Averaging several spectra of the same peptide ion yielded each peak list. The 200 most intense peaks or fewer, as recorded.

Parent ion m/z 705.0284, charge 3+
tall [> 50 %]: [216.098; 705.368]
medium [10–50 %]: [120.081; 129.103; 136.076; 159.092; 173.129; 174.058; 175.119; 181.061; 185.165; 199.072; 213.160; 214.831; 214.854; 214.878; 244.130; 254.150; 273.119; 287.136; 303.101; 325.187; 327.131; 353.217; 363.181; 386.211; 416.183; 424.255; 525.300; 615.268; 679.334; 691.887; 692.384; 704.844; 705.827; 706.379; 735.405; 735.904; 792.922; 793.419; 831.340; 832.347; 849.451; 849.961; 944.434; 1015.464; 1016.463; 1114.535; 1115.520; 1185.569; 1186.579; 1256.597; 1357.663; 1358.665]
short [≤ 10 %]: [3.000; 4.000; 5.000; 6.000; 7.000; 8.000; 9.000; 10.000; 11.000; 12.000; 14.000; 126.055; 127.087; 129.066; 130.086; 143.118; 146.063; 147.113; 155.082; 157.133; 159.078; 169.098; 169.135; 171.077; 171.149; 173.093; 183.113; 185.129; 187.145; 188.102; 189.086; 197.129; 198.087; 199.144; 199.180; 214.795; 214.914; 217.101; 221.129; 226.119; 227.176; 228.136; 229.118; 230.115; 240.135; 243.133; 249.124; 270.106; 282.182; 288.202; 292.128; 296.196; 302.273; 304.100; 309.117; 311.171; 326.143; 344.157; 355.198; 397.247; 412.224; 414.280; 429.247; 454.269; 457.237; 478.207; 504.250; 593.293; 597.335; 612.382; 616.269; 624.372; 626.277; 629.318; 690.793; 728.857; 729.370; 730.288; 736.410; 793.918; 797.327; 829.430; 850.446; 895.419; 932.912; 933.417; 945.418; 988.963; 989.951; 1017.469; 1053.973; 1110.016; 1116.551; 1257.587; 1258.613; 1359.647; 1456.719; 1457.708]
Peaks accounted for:
y1: 175.119
y3: 363.181
y4: 478.207
y5: 615.268
y6: 730.288
y7: 831.340
y7^2: 416.183
y8: 944.434
y9: 1015.464
y10: 1114.535
y11: 1185.569
y11^2: 593.293
y12: 1256.597
y13: 1357.663
y13^2: 679.334
y14: 1456.719
y14^2: 728.857
b2: 216.098
b3: 287.136
b4: 344.157
b5: 457.237
b2-H2O: 198.087
b2-NH3: 199.072
b3-NH3: 270.106
b4-H2O: 326.143
b4-NH3: 327.131
a2: 188.102
a5: 429.247
internal-TAA-H2O: 226.119
internal-TAA: 244.130
internal-DGM: 304.100
b2 iso1: 217.101
y5 iso1: 616.269
y14^2 iso1: 729.370
y7 iso1: 832.347
y9 iso1: 1016.463
y9 iso2: 1017.469
y11 iso1: 1186.579
y12 iso1: 1257.587
y13 iso1: 1358.665
y13 iso2: 1359.647
y14 iso1: 1457.708
Sequence: SQAGLTVVTAAVAITDHDGMR (99%)
Modified residues: none
Molecular formula: C88H149N27O31S
Order not fixed by the main ion series: S1-Q2, T6-V7, G19-M20

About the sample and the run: The sample was obtained from Escherichia coli. Ion dissociation was performed by HCD.